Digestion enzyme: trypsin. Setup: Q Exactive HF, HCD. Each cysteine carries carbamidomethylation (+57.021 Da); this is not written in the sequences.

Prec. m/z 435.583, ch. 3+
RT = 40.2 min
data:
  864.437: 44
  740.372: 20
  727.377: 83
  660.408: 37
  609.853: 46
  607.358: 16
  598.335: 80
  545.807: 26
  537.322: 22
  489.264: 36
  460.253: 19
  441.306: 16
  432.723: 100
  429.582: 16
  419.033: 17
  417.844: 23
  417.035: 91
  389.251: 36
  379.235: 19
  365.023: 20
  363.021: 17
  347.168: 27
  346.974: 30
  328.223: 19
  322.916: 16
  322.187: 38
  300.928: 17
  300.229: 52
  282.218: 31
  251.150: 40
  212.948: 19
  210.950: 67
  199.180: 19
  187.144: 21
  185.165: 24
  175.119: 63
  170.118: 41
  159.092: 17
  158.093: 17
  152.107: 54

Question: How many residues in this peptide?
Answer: The peptide has 9 residues.

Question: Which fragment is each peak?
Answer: y1 +R (175.119); y2 +F (322.187); y4 +YL (598.335); y5 +E (727.377); y6 +H (864.437); y6^2 (432.723); y7^2 +I (489.264); y8^2 +L (545.807); b2 +K[+86.0368]L (328.223); b3 +I (441.306); y1-NH3 (158.093); a1 (187.144); a2 (300.229); parent-H2O^3 (429.582); int(IH) (251.150)

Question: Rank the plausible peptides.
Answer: K[+86.0368]LIHEYLFR 90%

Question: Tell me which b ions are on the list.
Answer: b2 and b3.

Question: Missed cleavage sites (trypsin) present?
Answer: No missed sites.